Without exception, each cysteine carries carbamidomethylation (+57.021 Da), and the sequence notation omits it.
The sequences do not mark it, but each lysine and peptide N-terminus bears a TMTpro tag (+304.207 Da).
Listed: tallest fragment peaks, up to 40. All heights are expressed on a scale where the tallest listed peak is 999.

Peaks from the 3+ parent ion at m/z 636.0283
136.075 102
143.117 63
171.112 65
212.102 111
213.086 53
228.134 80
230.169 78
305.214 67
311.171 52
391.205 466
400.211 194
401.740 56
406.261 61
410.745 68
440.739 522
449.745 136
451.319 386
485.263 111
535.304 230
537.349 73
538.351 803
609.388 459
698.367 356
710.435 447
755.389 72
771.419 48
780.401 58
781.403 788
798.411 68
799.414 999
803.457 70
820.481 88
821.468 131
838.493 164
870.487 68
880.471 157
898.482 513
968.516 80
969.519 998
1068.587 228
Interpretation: TEYTVAVQTASK
Est. probability: 0.99
Calculated mass: 1905.0704 Da
Mass error: -3.9 ppm
Share of listed intensity explained: 77%
Cleavages seen: 11 of 11
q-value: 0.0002
Species: Homo sapiens
Neutral mass: 1905.063 Da
Ion assignments:
* 136.075 = immonium Y
* 143.117 = VA-CO internal
* 171.112 = VA internal
* 228.134 = VQ internal
* 305.214 = whole tag
* 406.261 = b1+
* 410.745 = y5-H2O++
* 451.319 = y1+
* 535.304 = b2+
* 538.351 = y2+
* 609.388 = y3+
* 698.367 = b3+
* 710.435 = y4+
* 771.419 = a4+
* 781.403 = b4-H2O+
* 799.414 = b4+
* 820.481 = y5-H2O+
* 821.468 = y5-NH3+
* 838.493 = y5+
* 870.487 = a5+
* 880.471 = b5-H2O+
* 898.482 = b5+
* 969.519 = b6+
* 1068.587 = b7+

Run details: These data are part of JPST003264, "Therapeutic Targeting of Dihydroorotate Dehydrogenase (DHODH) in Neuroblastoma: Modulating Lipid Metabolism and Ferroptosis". The sample was taken from Homo sapiens. Recorded for this sample: strain: SK-N-BE(2)C; material: cells; medium: DMEM with 10% fetal bovine serum; mixed conditions: Regorafenib vs DMSO vehicle, DHODH shRNA knockdown vs LacZ control; fraction: fraction 7. The protein sample was treated with trypsin for digestion. Fragmentation was carried out by HCD, with Orbitrap Fusion Lumos as the instrument.